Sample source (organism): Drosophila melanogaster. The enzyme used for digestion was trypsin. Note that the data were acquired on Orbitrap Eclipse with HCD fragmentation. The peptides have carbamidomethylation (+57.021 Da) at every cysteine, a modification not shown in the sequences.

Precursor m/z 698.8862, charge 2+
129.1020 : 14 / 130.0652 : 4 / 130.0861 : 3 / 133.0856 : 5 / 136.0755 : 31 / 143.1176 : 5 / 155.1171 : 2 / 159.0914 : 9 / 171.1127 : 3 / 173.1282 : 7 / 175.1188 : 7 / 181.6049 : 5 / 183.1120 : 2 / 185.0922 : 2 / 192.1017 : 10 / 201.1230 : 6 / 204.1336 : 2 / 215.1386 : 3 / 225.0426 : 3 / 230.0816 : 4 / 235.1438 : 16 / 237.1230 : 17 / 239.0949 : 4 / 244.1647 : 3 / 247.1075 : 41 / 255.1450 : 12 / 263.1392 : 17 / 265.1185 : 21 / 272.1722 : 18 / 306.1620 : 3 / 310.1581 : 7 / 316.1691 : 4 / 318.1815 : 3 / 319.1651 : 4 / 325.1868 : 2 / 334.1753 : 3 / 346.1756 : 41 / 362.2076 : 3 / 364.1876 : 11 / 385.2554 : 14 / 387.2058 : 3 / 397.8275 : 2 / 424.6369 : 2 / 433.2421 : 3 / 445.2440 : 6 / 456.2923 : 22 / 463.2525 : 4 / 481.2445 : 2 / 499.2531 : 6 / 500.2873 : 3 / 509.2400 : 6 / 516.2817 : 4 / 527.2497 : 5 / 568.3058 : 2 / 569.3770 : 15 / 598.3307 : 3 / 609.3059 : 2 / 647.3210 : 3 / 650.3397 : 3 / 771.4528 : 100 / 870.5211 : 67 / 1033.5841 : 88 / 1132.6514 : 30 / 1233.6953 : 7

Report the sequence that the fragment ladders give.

Converting the precursor at m/z 698.8862 (2+) to neutral mass gives 1395.758 Da.

y ions: C-terminus first, starting mass water plus a proton (19.018):
y1 175.1188: +156.1010 = R
y2 272.1722: +97.0534 = P
y3 385.2554: +113.0832 = L/I
y4 456.2923: +71.0369 = A
y5 569.3770: +113.0847 = L/I
y7 771.4528: +202.0758 = a mass that would fit A + M, or D + S, or T + T
y8 870.5211: +99.0683 = V
y9 1033.5841: +163.0630 = Y
y10 1132.6514: +99.0673 = V
y11 1233.6953: +101.0439 = T
Remainder from the last y ion to MH+: 163.07 = Y

b series (read from the N-terminus; start 1.007, a proton):
b2 265.1185: +264.1112 = a mass that would fit T + Y
b3 364.1876: +99.0691 = V
b4 527.2497: +163.0621 = Y

From these steps alone: YTVYV<202.0758>LALPR. Mass does not tell L from I, so L stands for either.

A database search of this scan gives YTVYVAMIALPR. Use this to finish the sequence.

AM accounts for the 202.0758 gap (calc. 202.078).
The peptide's calculated mass is 1395.758 Da.

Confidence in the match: secure
Peak identities:
* 136.0755 = immonium Y
* 143.1176 = int. VA-CO
* 171.1127 = int. VA
* 173.1282 = int. TV-CO
* 175.1188 = y_1
* 183.1120 = int. TV-H2O
* 201.1230 = int. TV
* 235.1438 = int. VY-CO
* 237.1230 = a_2
* 247.1075 = b_2-H2O
* 255.1450 = y_2-NH3
* 263.1392 = int. VY
* 265.1185 = b_2
* 272.1722 = y_2
* 316.1691 = int. AMI
* 334.1753 = int. YVA
* 346.1756 = b_3-H2O
* 362.2076 = int. VYV
* 364.1876 = b_3
* 385.2554 = y_3
* 387.2058 = int. AMIA
* 433.2421 = int. VYVA
* 456.2923 = y_4
* 463.2525 = int. TVYV
* 499.2531 = a_4
* 509.2400 = b_4-H2O
* 527.2497 = b_4
* 569.3770 = y_5
* 771.4528 = y_7
* 870.5211 = y_8
* 1033.5841 = y_9
* 1132.6514 = y_10
* 1233.6953 = y_11